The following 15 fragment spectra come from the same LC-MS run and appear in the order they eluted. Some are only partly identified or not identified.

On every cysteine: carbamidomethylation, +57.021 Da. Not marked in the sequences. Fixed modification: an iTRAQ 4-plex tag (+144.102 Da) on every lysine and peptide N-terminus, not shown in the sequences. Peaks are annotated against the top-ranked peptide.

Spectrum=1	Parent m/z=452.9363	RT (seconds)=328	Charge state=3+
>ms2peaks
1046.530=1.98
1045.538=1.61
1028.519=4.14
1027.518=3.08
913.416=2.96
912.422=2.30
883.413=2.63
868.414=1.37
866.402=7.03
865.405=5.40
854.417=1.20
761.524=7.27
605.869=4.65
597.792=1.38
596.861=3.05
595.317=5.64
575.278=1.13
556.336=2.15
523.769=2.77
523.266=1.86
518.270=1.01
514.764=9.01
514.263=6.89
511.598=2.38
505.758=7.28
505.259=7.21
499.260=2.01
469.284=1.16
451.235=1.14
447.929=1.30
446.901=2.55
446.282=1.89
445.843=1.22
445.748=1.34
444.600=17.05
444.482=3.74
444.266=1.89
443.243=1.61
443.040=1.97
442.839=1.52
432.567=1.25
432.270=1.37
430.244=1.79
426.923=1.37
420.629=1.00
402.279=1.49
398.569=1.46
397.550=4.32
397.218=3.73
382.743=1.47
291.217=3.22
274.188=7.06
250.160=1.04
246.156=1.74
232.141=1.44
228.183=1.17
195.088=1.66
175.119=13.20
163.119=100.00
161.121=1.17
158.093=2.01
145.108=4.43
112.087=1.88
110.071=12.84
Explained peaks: no ion series assigned
Likeliest peptide: unknown

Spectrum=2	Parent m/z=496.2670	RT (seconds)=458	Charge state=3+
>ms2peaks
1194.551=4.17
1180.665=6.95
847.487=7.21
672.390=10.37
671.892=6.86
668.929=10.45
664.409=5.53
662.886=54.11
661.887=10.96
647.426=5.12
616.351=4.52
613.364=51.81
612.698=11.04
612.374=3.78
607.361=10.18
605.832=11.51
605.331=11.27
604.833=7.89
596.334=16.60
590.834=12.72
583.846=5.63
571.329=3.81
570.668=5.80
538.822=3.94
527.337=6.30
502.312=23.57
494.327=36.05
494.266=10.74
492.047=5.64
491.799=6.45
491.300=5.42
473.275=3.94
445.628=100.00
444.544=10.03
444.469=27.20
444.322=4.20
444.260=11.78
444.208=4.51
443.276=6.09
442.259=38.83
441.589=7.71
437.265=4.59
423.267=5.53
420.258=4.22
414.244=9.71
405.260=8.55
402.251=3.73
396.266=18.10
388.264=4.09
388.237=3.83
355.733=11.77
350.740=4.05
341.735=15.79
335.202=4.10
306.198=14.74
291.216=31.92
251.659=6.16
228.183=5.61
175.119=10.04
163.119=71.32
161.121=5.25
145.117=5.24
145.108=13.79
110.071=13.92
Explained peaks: no ion series assigned
Likeliest peptide: not identified

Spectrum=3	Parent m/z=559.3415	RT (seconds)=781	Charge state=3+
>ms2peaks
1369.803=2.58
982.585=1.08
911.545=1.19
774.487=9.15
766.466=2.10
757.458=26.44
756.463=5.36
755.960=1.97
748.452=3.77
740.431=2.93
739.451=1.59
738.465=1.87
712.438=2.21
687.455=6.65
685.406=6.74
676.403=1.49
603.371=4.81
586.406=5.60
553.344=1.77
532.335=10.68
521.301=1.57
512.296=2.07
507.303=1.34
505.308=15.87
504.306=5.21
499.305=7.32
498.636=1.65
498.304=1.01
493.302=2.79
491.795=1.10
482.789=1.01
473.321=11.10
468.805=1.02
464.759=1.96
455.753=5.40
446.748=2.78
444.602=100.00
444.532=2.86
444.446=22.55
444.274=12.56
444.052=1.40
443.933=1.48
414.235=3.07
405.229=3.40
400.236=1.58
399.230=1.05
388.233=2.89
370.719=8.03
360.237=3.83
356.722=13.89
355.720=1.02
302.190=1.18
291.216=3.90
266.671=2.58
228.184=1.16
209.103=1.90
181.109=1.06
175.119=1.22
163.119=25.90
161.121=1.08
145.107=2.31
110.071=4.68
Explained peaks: no ion series assigned
Likeliest peptide: no reliable match

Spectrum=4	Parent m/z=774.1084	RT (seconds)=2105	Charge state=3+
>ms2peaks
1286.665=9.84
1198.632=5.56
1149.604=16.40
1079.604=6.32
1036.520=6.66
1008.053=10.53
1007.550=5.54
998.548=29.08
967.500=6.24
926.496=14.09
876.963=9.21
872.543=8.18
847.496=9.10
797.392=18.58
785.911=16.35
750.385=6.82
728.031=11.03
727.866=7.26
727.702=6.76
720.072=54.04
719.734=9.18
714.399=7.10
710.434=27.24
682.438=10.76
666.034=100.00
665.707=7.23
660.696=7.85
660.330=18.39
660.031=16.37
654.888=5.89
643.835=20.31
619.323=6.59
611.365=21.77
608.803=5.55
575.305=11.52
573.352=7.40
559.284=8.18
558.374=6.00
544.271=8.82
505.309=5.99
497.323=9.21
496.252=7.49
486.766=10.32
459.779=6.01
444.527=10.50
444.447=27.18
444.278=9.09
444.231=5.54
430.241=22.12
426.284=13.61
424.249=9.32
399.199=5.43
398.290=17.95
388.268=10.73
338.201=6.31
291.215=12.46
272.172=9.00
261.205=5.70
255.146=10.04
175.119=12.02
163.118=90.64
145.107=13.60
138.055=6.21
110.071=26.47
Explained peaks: no ion series assigned
Likeliest peptide: not identified

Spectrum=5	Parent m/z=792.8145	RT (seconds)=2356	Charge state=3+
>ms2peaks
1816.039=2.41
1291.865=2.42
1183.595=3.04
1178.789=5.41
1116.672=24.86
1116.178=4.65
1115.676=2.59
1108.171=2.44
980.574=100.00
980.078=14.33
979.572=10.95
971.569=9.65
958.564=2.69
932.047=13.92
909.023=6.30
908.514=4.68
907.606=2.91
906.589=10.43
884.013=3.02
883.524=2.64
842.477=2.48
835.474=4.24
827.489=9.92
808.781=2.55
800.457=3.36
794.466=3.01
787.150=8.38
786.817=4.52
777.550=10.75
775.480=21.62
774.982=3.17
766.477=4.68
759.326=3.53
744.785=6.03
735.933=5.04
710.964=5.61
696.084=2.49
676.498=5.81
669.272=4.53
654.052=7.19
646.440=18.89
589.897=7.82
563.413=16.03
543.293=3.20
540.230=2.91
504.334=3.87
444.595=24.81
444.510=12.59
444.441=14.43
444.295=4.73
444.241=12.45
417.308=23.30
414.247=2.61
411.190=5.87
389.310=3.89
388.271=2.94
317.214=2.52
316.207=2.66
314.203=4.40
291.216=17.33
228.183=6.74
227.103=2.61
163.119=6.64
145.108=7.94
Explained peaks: y13++ = 980.57; b1 = 417.31; y9++ = 775.48; y7++ = 646.44; y1 = 291.22; y2 = 563.41; y12++ = 932.05; y4 = 777.55; y5 = 906.59; b5 = 827.49; y13-H2O++ = 971.57; precursor-NH3+++ = 787.15; y6++ = 589.90; y13+++ = 654.05; int PPTD = 411.19; y3 = 676.50; y8++ = 710.96; y6 = 1178.79; b9++ = 735.93; y9-H2O++ = 766.48; int PPTDEE = 669.27; precursor-H2O+++ = 786.82; a1 = 389.31; b10++ = 800.46; b7++ = 543.29; int PPTDE = 540.23; y11++ = 883.52; b5++ = 414.25; y7 = 1291.87
Likeliest peptide: KPPTDEELKETIKK - near certain
Molecular formula: C93[13C]15H186N23[15N]5O30
Theoretical neutral mass: 2375.4245 Da
From protein: Protein DEK (DEK, P35659)
Protein positions: 318-331

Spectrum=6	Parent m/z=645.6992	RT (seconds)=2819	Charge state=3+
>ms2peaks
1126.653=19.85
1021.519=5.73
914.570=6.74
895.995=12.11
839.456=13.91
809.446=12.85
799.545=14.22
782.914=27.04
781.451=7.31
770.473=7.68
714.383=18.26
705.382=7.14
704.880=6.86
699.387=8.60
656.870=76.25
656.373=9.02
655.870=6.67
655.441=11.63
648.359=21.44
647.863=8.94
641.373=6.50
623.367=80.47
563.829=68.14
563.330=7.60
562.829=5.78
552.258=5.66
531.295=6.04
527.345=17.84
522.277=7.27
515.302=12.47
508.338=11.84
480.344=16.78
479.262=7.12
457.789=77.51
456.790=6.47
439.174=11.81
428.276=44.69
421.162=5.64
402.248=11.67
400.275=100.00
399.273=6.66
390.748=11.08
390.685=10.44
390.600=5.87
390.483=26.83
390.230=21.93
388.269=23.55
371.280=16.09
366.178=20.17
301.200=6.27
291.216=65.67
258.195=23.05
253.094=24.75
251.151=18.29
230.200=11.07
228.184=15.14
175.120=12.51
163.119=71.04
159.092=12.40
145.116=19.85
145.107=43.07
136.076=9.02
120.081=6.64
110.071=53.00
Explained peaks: y4++ = 400.28; b4 = 623.37; y5++ = 457.79; y8++ = 656.87; y7++ = 563.83; y1 = 291.22; Imm-H = 110.07; y2 = 428.28; y10++ = 782.91; int HD = 253.09; b1 = 258.20; y8-NH3++ = 648.36; int LHD = 366.18; y7 = 1126.65; int LH = 251.15; y9++ = 714.38; y3 = 527.35; a3 = 480.34; b2 = 371.28; y4 = 799.55; y11++ = 839.46; b5 = 809.45; y6++ = 515.30; Imm-W = 159.09; b3 = 508.34; int HDW = 439.17; a1 = 230.20; y8-H2O++ = 647.86; int PDDKV = 699.39; a5 = 781.45; y10+++ = 522.28; y9-H2O++ = 705.38; b9++ = 704.88; y5 = 914.57; b7 = 1021.52; int LHDW = 552.26
Likeliest peptide: ILHDWPDDKVHK - near certain
Molecular formula: C81[13C]9H139N22[15N]3O22
Theoretical neutral mass: 1934.0740 Da
From protein: Probable bifunctional dTTP/UTP pyrophosphatase/methyltransferase protein (ASMTL, O95671)
Protein positions: 526-537

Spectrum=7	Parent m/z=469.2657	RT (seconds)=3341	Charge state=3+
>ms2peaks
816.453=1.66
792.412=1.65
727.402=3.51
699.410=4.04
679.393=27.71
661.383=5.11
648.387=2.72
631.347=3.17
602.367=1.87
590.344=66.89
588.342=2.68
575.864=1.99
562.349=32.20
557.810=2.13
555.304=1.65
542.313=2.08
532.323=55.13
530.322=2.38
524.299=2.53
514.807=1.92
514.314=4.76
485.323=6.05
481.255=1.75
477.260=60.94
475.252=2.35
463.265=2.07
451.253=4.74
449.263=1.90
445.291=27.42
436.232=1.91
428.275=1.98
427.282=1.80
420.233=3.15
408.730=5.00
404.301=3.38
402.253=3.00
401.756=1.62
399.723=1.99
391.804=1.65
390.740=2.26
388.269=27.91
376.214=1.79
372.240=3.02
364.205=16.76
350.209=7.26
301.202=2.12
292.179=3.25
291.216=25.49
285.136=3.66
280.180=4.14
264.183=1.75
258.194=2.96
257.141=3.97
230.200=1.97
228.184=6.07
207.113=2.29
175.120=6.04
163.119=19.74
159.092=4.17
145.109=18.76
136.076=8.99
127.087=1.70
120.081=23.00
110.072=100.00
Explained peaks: Imm-H = 110.07; b5 = 590.34; b4 = 477.26; y4 = 532.32; a5 = 562.35; y2 = 388.27; y5 = 679.39; y3 = 445.29; y1 = 291.22; Imm-F = 120.08; intact tag = 145.11; b6++ = 364.21; y5-H2O = 661.38; y6++ = 408.73; y4-H2O = 514.31; a6 = 699.41; int HF-CO = 257.14; int HF = 285.14; b6 = 727.40; b1 = 292.18; b3 = 420.23; y10++ = 557.81; precursor-H2O+++ = 463.27; y6-H2O++ = 399.72; a4 = 449.26; y3-H2O = 427.28; a1 = 264.18; b8++ = 481.26; y6 = 816.45
Likeliest peptide: FAGGLHFSGPK - near certain
Molecular formula: C61[13C]6H100N16[15N]2O15
Theoretical neutral mass: 1404.7758 Da
From protein: Neuroblast differentiation-associated protein AHNAK (AHNAK, Q09666)
Protein positions: 5613-5623

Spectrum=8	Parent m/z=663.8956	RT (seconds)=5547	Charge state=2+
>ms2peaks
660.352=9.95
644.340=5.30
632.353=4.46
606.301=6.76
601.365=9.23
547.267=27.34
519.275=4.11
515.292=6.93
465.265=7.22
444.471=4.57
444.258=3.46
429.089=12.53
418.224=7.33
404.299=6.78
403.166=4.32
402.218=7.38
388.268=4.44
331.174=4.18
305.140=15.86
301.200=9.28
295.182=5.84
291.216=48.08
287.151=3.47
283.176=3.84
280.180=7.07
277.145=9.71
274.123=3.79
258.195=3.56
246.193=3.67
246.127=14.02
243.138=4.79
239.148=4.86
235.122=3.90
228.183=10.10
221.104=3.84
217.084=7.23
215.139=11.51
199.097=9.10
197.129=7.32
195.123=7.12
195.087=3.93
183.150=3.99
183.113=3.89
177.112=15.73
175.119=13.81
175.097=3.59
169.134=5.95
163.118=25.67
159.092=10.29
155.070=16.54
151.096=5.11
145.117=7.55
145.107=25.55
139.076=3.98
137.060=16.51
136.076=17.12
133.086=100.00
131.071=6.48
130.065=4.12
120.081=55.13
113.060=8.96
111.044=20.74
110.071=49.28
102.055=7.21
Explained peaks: no ion series assigned
Likeliest peptide: unassigned

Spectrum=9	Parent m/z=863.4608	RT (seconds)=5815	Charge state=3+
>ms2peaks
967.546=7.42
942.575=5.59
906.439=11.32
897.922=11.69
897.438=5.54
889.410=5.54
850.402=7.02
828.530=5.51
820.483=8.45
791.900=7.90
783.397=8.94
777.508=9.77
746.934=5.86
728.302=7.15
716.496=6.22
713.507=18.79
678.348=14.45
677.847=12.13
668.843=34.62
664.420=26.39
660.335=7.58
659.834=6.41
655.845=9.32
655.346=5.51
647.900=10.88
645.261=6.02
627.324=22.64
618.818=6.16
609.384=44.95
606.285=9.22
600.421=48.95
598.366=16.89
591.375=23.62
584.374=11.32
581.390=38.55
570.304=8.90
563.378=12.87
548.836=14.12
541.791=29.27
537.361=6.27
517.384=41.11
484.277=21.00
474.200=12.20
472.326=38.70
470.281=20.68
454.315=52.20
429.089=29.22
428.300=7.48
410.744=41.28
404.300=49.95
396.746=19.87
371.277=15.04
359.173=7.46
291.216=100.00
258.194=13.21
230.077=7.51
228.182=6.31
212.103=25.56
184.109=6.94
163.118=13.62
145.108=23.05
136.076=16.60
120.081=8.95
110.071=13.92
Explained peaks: y1 = 291.22; b3-H2O = 454.32; y2 = 404.30; y4-CH4SO = 600.42; b4 = 609.38; b6++ = 410.74; y3 = 517.38; b3 = 472.33; a4 = 581.39; b11-NH3++ = 668.84; y4 = 664.42; int PN = 212.10; b4-H2O = 591.38; b7++ = 484.28; y5-CH4SO = 713.51; b2 = 371.28; Imm-H = 110.07; b1 = 258.19; y5 = 777.51; Imm-F = 120.08; b6 = 820.48; int DN = 230.08; int PNF = 359.17; b7 = 967.55; int PN-CO = 184.11; y7-CH4SO = 942.58; b15-NH3++ = 897.44; y6-CH4SO = 828.53
Likeliest peptide: IITHPNFNGNTLDNDIM(ox)LIK with an M+1 precursor - very likely
Molecular formula: C109[13C]6H187N29[15N]2O34S
Theoretical neutral mass: 2586.3719 Da

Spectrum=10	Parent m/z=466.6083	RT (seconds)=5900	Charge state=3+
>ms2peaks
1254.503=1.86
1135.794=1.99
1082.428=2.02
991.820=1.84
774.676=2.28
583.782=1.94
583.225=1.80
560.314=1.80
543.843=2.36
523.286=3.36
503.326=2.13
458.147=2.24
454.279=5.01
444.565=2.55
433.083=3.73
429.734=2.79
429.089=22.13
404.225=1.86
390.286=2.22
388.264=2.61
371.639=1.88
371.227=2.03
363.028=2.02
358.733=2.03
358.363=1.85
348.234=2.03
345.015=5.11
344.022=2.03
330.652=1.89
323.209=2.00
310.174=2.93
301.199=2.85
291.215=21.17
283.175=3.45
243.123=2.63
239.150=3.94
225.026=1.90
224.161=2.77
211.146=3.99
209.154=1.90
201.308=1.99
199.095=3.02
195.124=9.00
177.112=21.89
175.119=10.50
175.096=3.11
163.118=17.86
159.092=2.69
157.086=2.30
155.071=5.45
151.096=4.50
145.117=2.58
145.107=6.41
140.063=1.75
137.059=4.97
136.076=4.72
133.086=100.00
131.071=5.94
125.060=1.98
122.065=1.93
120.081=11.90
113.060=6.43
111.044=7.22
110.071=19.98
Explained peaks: no ion series assigned
Likeliest peptide: unidentified

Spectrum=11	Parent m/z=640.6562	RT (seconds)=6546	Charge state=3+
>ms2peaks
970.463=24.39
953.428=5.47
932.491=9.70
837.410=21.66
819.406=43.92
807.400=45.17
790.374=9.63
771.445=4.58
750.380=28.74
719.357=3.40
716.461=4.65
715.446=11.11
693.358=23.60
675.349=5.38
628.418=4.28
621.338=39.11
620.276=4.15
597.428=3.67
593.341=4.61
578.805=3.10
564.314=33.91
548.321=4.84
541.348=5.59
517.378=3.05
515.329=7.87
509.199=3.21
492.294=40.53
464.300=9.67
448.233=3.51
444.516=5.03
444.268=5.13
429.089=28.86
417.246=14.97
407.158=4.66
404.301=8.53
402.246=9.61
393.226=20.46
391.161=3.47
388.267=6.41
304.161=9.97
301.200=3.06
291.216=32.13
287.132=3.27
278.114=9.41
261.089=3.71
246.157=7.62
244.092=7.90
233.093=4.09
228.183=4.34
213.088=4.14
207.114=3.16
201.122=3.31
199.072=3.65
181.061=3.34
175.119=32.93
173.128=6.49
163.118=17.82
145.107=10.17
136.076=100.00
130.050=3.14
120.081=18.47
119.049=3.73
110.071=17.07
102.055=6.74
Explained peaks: Imm-Y = 136.08; y6 = 807.40; b6-H2O = 819.41; b3 = 492.29; b4 = 621.34; y4 = 564.31; y1 = 175.12; b5 = 750.38; y7 = 970.46; y5 = 693.36; b6 = 837.41; b2 = 393.23; Imm-F = 120.08; y3 = 417.25; y2 = 304.16; b7-H2O = 932.49; a3 = 464.30; y6-NH3 = 790.37; int YN = 278.11; int NE = 244.09; b1 = 246.16; Imm-E = 102.06; int SI-CO = 173.13; y7-NH3 = 953.43; y5-H2O = 675.35; int YNE = 407.16; a4 = 593.34; int NEF = 391.16; int SI = 201.12; y2-NH3 = 287.13
Likeliest peptide: TFVEESIYNEFLER - near certain
Molecular formula: C85[13C]3H130N19[15N]O28
Theoretical neutral mass: 1918.9434 Da
From protein: Aldehyde dehydrogenase X, mitochondrial (ALDH1B1, P30837)
Protein positions: 325-338

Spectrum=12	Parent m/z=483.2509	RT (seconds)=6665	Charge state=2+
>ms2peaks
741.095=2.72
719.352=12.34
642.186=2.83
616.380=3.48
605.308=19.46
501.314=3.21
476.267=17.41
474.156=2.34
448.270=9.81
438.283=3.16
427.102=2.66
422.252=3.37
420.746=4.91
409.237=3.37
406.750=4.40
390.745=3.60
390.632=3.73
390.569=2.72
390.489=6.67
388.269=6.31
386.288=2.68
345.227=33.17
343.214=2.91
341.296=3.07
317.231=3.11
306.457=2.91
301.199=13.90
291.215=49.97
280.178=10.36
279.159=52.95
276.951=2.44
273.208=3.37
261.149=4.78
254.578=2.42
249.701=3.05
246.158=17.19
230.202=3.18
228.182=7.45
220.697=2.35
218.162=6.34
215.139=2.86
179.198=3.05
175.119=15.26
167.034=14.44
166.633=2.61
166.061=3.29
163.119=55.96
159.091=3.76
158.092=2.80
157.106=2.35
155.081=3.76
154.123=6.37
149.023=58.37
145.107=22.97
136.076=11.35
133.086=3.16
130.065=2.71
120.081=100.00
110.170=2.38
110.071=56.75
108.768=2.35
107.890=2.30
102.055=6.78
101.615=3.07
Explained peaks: no ion series assigned
Likeliest peptide: unknown

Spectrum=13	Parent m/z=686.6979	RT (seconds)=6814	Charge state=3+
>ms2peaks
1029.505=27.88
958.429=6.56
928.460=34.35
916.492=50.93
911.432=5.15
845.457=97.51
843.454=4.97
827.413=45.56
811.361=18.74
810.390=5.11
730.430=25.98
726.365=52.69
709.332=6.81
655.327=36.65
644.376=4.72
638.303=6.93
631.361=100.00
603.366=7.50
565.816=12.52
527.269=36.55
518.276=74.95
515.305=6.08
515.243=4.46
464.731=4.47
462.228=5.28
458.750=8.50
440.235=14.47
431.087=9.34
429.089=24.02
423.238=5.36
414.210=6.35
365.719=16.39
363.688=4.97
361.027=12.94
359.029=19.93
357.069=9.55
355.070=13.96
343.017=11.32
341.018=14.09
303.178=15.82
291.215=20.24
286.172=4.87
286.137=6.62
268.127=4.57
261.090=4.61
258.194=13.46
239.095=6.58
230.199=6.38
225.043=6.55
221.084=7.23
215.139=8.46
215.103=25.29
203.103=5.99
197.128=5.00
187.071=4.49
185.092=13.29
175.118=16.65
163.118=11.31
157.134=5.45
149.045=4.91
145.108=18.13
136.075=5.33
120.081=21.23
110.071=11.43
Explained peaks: b4 = 631.36; b6 = 845.46; b3 = 518.28; y6 = 726.37; b7 = 916.49; y7 = 827.41; y5 = 655.33; y4 = 527.27; y8 = 928.46; y9 = 1029.51; b5 = 730.43; int VD = 215.10; intact tag = 145.11; y1 = 175.12; y2 = 303.18; y3 = 440.24; b1 = 258.19; int TT-H2O = 185.09; Imm-H = 110.07; int IT = 215.14; a4 = 603.37; y5-NH3 = 638.30; y6-NH3 = 709.33; a1 = 230.20; y7++ = 414.21; int TT = 203.10; y8-NH3 = 911.43; y7-NH3 = 810.39; int IT-H2O = 197.13; y6++ = 363.69; int ME = 261.09; int DA = 187.07; y8++ = 464.73
Likeliest peptide: IMEIVDAITTTAQSHQR - near certain
Molecular formula: C84[13C]3H148N25[15N]O29S
Theoretical neutral mass: 2057.0697 Da
From protein: ATP-dependent 6-phosphofructokinase, muscle type (PFKM, P08237)
Protein positions: 185-201

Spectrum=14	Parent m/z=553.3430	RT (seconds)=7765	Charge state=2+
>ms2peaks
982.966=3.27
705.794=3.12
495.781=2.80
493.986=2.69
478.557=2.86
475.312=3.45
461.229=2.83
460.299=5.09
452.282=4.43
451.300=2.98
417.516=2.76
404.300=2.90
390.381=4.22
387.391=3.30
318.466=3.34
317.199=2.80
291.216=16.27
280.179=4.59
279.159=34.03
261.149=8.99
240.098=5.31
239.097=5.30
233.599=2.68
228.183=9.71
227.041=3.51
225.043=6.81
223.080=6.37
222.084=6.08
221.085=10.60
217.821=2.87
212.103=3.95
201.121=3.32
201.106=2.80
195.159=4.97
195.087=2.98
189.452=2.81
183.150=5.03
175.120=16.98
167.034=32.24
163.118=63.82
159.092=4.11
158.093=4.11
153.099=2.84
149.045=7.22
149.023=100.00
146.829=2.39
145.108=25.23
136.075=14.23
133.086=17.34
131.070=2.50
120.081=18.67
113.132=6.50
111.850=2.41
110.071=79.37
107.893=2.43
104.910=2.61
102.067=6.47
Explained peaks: no ion series assigned
Likeliest peptide: no peptide assigned

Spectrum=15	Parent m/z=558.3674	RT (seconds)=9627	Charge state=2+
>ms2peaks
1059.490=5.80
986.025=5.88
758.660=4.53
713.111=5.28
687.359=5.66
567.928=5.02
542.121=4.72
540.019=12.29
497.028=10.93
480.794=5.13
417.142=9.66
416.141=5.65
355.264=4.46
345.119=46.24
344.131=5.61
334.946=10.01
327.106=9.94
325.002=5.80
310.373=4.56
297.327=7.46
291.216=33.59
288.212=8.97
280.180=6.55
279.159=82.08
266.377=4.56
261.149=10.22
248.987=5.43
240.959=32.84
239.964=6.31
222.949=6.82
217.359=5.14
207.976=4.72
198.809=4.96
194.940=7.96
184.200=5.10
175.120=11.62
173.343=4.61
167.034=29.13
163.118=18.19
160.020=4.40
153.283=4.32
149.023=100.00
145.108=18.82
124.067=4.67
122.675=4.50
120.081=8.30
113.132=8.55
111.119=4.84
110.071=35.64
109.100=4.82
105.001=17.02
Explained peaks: no ion series assigned
Likeliest peptide: no confident match

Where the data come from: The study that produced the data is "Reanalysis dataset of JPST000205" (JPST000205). The sample was obtained from Homo sapiens. Protein digestion was performed with trypsin. Acquisition instrument: LTQ Orbitrap Velos.